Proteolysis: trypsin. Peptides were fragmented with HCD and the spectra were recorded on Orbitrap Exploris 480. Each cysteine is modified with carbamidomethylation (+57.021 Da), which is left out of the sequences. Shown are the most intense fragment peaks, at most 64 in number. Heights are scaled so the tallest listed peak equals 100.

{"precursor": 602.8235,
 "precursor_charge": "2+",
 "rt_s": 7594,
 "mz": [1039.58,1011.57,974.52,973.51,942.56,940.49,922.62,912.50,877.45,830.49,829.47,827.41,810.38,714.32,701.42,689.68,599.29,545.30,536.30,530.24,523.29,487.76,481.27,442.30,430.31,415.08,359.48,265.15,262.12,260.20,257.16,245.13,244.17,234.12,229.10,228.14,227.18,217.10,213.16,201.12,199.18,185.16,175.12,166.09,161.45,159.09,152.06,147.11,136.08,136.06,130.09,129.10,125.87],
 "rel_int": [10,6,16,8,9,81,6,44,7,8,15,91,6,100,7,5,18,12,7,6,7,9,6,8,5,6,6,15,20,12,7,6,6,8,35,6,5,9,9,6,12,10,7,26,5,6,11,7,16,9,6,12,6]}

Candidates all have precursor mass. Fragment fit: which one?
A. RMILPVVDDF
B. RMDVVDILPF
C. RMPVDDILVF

The answer is C.

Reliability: 0.99
Assigned peaks:
  166.09 y1
  185.16 internal LV-CO
  199.18 internal IL-CO
  213.16 internal LV
  227.18 internal IL
  265.15 y2
  599.29 b5
  714.32 b6
  810.38 b7-NH3
  827.41 b7
  912.50 a8
  940.49 b8